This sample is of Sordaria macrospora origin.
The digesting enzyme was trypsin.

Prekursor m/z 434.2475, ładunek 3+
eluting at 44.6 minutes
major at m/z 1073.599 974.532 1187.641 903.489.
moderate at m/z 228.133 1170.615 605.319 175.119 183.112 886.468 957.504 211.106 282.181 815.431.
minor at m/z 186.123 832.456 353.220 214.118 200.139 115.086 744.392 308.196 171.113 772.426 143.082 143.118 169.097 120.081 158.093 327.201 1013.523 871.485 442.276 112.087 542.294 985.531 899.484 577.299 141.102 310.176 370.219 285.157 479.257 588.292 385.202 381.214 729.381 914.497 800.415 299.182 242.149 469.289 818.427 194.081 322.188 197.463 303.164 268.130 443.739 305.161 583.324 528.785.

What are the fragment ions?
112.087	immonium R-NH3
115.086	AA-CO internal
120.081	immonium F
143.082	AA internal
143.118	VA-CO internal
158.093	y1-NH3
171.113	VA internal
175.119	y1
186.123	NV-CO internal
200.139	a2
211.106	b2-NH3
214.118	NV internal
228.133	b2
242.149	VAA internal
285.157	NVA internal
299.182	AAR internal
303.164	y4²⁺
305.161	y2-NH3
310.176	b3-NH3
322.188	y2
327.201	b3
370.219	AAAR internal
381.214	y5²⁺
443.739	y7-NH3²⁺
479.257	y8-NH3²⁺
528.785	y9-NH3²⁺
588.292	y4-NH3
605.319	y4
744.392	y5-NH3
815.431	y6-NH3
832.456	y6
886.468	y7-NH3
903.489	y7
957.504	y8-NH3
974.532	y8
1073.599	y9
1170.615	y10-NH3
1187.641	y10

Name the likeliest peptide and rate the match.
{"LNVAAARPWFR": "very strong"}

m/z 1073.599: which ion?
At m/z 1073.599 the ion is y9, which denotes the last 9 residues (VAAARPWFR), charge 1+.

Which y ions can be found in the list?
y1, y2, y4, y5, y6, y7, y8, y9 and y10.

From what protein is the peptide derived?
GTP-binding protein (SMACR_03175, A0A8S9A3C1), residues 373 to 383.